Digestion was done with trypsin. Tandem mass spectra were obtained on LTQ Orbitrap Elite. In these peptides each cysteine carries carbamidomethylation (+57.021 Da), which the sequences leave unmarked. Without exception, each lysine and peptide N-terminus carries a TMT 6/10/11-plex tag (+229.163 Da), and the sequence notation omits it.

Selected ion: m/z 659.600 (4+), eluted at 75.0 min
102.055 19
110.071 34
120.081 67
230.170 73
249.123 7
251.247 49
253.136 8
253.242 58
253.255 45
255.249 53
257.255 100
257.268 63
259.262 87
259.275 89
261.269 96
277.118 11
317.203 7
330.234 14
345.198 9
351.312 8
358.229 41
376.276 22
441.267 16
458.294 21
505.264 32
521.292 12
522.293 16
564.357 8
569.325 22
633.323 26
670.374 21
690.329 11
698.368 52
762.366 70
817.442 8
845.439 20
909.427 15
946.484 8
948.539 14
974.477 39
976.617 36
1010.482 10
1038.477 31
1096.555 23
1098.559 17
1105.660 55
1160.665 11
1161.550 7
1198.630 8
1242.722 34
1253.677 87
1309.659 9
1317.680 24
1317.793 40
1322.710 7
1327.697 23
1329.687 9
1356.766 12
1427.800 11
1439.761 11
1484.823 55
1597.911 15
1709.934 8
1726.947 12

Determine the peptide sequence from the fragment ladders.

The 4+ precursor ion, m/z 659.600, has neutral mass 2634.371 Da.

y series read C-terminus first; origin at water plus a proton (19.018):
y1 376.276: +357.258 = K(+229.16)
y? 976.617: +600.341 = a gap, not read here
y? 1105.660: +129.043 = E
y? 1242.722: +137.062 = H
y? 1356.766: +114.044 = N
y? 1427.800: +71.034 = A
y? 1484.823: +57.023 = G
y? 1597.911: +113.088 = L/I
y? 1726.947: +129.036 = E
Last y ion to MH+: 908.43 = a gap, not read here

Beginning at a proton (1.007), read the b ions from the N-terminus:
b1 358.229: +357.222 = Q with the terminal +229.16
b2 505.264: +147.035 = M(+15.99)
b3 633.323: +128.059 = Q
b4 762.366: +129.043 = E
b5 909.427: +147.061 = F
b6 1038.477: +129.050 = E

Partial sequence: QM(+15.99)QEFELGANHE[gap 600.341]K. L = Leu or Ile.

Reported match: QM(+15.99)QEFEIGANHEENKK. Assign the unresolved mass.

ENK(+229.16) weighs 600.343, for the gap of 600.341.
Its calculated mass is 2634.368 Da, and the precursor gives 2634.371.

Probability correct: 99%
Annotated peaks: [(376.276, "y1"), (976.617, "y4"), (1105.660, "y5"), (1242.722, "y6"), (1356.766, "y7"), (1427.800, "y8"), (1484.823, "y9"), (1597.911, "y10"), (1726.947, "y11"), (358.229, "b1"), (505.264, "b2"), (633.323, "b3"), (762.366, "b4"), (909.427, "b5"), (1038.477, "b6"), (670.374, "y7-NH3++"), (1709.934, "y11-NH3"), (441.267, "b2-CH4SO"), (569.325, "b3-CH4SO"), (698.368, "b4-CH4SO"), (845.439, "b5-CH4SO"), (974.477, "b6-CH4SO"), (330.234, "a1"), (1010.482, "a6"), (102.055, "imm(E)"), (110.071, "imm(H)"), (120.081, "imm(F)"), (230.170, "whole tag")]